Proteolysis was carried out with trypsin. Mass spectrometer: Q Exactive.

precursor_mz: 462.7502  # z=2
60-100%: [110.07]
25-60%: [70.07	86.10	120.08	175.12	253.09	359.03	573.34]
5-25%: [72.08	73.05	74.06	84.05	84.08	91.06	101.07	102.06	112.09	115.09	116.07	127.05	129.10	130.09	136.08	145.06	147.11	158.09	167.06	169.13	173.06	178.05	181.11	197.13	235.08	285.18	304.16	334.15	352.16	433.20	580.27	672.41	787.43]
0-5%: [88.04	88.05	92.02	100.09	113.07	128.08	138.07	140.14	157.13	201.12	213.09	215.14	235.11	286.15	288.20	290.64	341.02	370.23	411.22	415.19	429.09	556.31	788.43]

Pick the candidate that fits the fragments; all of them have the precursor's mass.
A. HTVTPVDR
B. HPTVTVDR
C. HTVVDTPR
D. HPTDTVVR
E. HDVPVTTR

Option E. Number of matched b and y ions: 2 for A, 2 for B, 2 for C, 2 for D and 6 for E.

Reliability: 98%
Peaks accounted for: 175.12 (y1); 573.34 (y5); 672.41 (y6); 787.43 (y7); 253.09 (b2); 352.16 (b3); 158.09 (y1-NH3); 556.31 (y5-NH3); 235.08 (b2-H2O); 334.15 (b3-H2O); 169.13 (internal-VP-CO); 197.13 (internal-VP); 201.12 (internal-VT); 411.22 (internal-DVPV); 70.07 (Imm-P); 72.08 (Imm-V); 74.06 (Imm-T); 88.04 (Imm-D); 110.07 (Imm-H); 112.09 (Imm-R-NH3)